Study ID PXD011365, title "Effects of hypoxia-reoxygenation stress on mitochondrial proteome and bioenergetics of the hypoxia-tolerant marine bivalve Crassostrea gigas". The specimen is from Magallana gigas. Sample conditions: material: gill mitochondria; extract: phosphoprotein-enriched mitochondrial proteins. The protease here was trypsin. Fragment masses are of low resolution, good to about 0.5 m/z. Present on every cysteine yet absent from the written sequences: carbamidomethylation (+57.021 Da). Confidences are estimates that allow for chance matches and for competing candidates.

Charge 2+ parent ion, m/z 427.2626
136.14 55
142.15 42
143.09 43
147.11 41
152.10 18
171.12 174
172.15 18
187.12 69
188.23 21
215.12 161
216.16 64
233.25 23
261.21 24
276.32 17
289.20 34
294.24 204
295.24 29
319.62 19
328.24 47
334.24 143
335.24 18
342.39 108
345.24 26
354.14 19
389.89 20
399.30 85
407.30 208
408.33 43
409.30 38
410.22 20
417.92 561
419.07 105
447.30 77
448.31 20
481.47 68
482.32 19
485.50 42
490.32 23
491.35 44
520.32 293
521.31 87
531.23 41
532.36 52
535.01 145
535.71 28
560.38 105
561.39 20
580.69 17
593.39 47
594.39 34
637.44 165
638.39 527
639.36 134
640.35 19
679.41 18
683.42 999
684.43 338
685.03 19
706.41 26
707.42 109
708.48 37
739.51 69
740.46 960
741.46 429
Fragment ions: 147.11 [y1 +K], 294.24 [y2 +F], 407.30 [y3 +L], 520.32 [y4 +L], 683.42 [y5 +Y], 342.39 [y5^2], 740.46 [y6 +G], 171.12 [b2 +LG], 334.24 [b3 +Y], 447.30 [b4 +L], 560.38 [b5 +L], 707.42 [b6 +F], 143.09 [a2], 532.36 [a5], 417.92 [precursor-18^2], 136.14 [immonium Y], 408.33 [y3 iso1], 448.31 [b4 iso1], 521.31 [y4 iso1], 561.39 [b5 iso1], 684.43 [y5 iso1], 708.48 [b6 iso1], 741.46 [y6 iso1]
Best match: LGYLLFK
Confidence in the match: 0.99
Chemical formula: C44H68N8O9; Theoretical neutral mass: 852.5109 Da; Precursor error: -0.3 ppm; Measured neutral mass: 852.511 Da; Order not fixed by the main ion series: none